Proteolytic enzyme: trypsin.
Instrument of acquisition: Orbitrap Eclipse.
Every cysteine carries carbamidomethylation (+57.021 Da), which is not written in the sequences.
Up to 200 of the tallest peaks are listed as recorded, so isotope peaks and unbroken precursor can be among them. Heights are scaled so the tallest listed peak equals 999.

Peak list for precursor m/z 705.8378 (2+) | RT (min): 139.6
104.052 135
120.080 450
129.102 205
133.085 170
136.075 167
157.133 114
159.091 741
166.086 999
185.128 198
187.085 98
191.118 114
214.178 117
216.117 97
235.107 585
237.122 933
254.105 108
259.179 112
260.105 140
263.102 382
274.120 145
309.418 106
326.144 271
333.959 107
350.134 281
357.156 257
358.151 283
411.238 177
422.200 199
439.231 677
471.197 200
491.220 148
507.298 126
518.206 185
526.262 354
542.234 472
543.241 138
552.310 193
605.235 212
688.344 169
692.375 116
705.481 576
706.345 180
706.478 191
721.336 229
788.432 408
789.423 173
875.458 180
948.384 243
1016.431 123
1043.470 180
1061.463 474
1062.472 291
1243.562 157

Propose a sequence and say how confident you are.
* DFSWSPGGNIIAF, probability 99%

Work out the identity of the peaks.
imm F (120.080); IA-CO internal (157.133); imm W (159.091); y1 (166.086); IA internal (185.128); a2 (235.107); y2 (237.122); b2 (263.102); SW internal (274.120); PGGN internal (326.144); b3 (350.134); PGGNI internal (439.231); b4-H2O (518.206); PGGNII internal (552.310); b5-H2O (605.235); y8 (788.432); y9 (875.458); b9 (948.384); b10 (1061.463); b10 isotope (1062.472)

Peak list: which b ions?
b2, b3, b9 and b10.

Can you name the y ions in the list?
y1, y2, y8 and y9.